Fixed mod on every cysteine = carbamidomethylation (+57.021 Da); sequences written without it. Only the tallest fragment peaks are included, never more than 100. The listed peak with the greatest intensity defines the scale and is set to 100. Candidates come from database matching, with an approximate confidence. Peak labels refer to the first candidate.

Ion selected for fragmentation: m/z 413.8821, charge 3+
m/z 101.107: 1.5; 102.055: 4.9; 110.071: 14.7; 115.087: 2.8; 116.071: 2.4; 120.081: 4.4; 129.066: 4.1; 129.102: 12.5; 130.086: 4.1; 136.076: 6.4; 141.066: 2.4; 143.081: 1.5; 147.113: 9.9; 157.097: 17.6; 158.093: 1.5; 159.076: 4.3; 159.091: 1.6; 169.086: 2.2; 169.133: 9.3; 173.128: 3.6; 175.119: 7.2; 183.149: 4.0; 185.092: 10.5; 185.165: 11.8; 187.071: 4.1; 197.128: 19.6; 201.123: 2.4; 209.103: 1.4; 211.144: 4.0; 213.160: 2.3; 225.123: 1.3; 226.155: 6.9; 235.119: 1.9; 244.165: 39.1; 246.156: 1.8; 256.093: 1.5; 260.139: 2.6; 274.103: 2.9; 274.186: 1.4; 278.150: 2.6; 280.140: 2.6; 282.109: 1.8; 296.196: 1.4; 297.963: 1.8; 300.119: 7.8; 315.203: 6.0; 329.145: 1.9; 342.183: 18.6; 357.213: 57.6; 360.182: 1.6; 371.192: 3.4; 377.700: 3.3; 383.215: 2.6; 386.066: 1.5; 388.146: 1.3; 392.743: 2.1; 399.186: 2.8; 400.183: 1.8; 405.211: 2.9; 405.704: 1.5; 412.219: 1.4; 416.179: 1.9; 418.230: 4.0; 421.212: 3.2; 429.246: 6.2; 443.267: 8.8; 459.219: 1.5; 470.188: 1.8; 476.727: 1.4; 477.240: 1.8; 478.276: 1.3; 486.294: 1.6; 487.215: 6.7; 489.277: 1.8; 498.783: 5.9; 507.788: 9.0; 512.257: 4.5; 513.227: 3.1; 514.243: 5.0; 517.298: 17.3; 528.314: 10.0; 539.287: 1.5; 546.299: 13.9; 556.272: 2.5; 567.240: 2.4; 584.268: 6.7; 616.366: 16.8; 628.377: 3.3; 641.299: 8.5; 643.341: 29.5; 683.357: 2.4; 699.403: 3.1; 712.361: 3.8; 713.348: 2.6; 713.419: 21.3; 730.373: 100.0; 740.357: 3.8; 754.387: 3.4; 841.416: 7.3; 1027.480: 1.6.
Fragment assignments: 175.119 y1+, 246.156 y2+, 383.215 y3+, 512.257 y4+, 641.299 y5+, 754.387 y6+, 377.700 y6++, 841.416 y7+, 421.212 y7++, 1027.480 y9+, 514.243 y9++, 213.160 b2+, 158.093 y1-NH3+, 476.727 y8-H2O++, 185.165 a2+, 102.055 imm(E), 110.071 imm(H)
What it could be:
* IVGESLEEHAR	0.90
Precursor mass error: -0.8 ppm
Bond coverage: 8 of 10
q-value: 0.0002
From protein: ATP synthase subunit b (atpF, A0A2A2UCC3)
Residues: 148-158
Organism: Streptomyces albidoflavus
Precursor neutral mass: 1238.624 Da
Residues the ladder does not order: I1-V2, G3-E4
Likely also present: IPVVSSPK, charge 2, m/z 413.75; its peaks: 147.113 y1+, 211.144 b2+, 244.165 y2+, 418.230 y4+, 517.298 y5+, 616.366 y6+, 713.419 y7+

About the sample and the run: For digestion, trypsin was used. Mass spectrometer: Orbitrap Exploris 480. Fragmentation method: HCD.